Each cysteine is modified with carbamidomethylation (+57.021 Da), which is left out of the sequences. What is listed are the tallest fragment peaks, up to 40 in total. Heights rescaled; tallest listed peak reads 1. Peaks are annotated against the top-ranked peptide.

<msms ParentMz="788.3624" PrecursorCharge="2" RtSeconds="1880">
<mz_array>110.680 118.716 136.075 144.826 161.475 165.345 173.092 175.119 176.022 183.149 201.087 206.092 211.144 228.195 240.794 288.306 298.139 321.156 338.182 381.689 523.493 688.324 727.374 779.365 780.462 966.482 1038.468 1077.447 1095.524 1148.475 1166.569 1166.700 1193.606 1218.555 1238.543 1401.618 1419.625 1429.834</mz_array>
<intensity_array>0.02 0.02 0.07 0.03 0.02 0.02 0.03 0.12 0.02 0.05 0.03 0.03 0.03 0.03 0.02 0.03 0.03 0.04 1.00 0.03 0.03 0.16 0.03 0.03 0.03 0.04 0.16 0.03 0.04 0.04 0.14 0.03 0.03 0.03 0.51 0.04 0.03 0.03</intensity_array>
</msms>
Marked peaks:
ion	m/z
y1	175.119
y2	338.182
y11(2+)	688.324
b2	201.087
b3	298.139
b11	1238.543
b12	1401.618
y2-NH3	321.156
y8-NH3	1077.447
y9-NH3	1148.475
a2	173.092
parent-H2O(2+)	779.365
int. PL-CO	183.149
int. PL	211.144
Y immonium	136.075
Assignment: AEPLAFTFSHDYR + a sodium ion in place of a proton (+21.982 Da) (site open) (long shot)
Observed mass: 1574.710 Da

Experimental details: Digestion enzyme: trypsin. Analysis was carried out on Q Exactive.